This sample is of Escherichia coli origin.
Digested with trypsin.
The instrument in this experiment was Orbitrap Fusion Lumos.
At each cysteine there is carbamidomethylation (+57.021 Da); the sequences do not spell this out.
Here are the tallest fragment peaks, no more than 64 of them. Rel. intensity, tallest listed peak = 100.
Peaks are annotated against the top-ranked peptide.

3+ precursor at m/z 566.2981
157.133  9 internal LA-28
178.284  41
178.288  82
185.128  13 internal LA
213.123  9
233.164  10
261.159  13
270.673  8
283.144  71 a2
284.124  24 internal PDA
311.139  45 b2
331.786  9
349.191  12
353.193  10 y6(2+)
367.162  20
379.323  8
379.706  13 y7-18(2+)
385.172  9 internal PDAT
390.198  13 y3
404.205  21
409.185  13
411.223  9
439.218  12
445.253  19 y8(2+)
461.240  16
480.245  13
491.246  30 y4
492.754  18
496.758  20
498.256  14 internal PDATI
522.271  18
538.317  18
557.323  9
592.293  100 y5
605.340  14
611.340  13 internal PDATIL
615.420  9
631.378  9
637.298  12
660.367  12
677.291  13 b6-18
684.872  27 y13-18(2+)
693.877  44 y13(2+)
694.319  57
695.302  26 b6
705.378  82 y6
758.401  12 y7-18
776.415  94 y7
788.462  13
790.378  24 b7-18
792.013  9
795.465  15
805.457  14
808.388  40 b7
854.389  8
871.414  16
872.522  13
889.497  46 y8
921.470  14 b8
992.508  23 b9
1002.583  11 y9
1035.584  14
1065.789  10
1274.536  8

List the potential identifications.
1. YFPDATILALTTNEK | secure

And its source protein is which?
Pyruvate kinase I (pykF, P0AD62), residues 390 to 404.